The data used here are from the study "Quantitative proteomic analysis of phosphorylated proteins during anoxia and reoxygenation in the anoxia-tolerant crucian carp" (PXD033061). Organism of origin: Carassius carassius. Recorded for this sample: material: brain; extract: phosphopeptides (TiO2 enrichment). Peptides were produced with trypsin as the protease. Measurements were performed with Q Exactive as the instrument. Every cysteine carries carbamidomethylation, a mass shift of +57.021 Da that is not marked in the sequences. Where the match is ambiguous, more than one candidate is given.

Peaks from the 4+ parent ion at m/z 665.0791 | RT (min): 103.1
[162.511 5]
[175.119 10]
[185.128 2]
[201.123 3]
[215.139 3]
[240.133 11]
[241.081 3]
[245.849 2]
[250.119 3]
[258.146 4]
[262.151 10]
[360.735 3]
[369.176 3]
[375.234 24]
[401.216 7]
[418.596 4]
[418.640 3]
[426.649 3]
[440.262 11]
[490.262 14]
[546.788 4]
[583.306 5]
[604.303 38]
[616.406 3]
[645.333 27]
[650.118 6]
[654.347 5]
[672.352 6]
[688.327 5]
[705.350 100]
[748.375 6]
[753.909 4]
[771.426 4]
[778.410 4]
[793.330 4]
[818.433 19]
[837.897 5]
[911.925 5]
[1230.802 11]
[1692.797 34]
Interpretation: EKETLAVNYEKEEEFLTNDLSR - 99%
Elemental formula: C115H181N29O43; Calculated mass: 2656.2868 Da; Mass error: +0.2 ppm; Explained intensity: 73%; Cleavages seen: 11 of 21; Measured neutral mass: 2656.287 Da; Order not fixed by the main ion series: E1-K2, E3-A6, N8-E14
Peak annotations: 175.119 y1, 262.151 y2, 375.234 y3, 490.262 y4, 604.303 y5, 705.350 y6, 818.433 y7, 258.146 b2, 672.352 b6, 771.426 b7, 1692.797 b14, 688.327 y6-NH3, 240.133 b2-H2O, 369.176 b3-H2O, 583.306 b5-H2O, 654.347 b6-H2O, 837.897 b14-H2O(2+), 911.925 b15-NH3(2+), 185.128 LA internal, 201.123 LS internal, 215.139 TL internal